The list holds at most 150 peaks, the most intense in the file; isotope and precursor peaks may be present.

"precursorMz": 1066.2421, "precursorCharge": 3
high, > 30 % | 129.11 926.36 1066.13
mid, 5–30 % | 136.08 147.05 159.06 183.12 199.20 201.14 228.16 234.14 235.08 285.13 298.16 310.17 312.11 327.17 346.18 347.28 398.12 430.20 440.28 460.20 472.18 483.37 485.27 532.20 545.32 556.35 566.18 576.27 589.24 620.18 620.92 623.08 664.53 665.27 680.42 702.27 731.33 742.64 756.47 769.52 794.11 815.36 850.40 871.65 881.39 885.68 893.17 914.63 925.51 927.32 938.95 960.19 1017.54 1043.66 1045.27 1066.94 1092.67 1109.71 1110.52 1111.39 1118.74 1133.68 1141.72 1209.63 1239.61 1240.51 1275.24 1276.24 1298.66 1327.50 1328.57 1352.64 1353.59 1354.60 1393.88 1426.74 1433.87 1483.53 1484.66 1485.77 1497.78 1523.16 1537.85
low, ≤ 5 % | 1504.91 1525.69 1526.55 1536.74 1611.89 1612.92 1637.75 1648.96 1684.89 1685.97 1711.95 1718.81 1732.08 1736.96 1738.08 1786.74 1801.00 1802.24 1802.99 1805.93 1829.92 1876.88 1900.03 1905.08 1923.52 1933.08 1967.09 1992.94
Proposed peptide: HFGPTQVLHNIDLNIAQGEVVVIIGPSGSGK
P(correct): 0.99
PTMs: none; Formula: C143H230N40O43; Monoisotopic mass: 3195.7040 Da; Precursor mass error: +0.1 ppm; Cleavages seen: 15 of 30; Order not fixed by the main ion series: H1-F2, G3-H9, N10-I11, L13-N14, G18-V20, P26-G30
Fragment assignments:
129.11 → y1-H2O
147.05 → y1
285.13 → b2
532.20 → y6
589.24 → y7
623.08 → b11++
680.42 → b12++
702.27 → y8
794.11 → b14++
815.36 → y9
850.40 → b15++
914.63 → y10
1017.54 → b9
1092.67 → b20++
1298.66 → y14
1426.74 → y15
1497.78 → y16
1525.69 → b30++

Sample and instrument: The digest was prepared with trypsin. Spectra were recorded on Orbitrap Fusion using HCD fragmentation. Fragment m/z values are accurate only to about 0.5.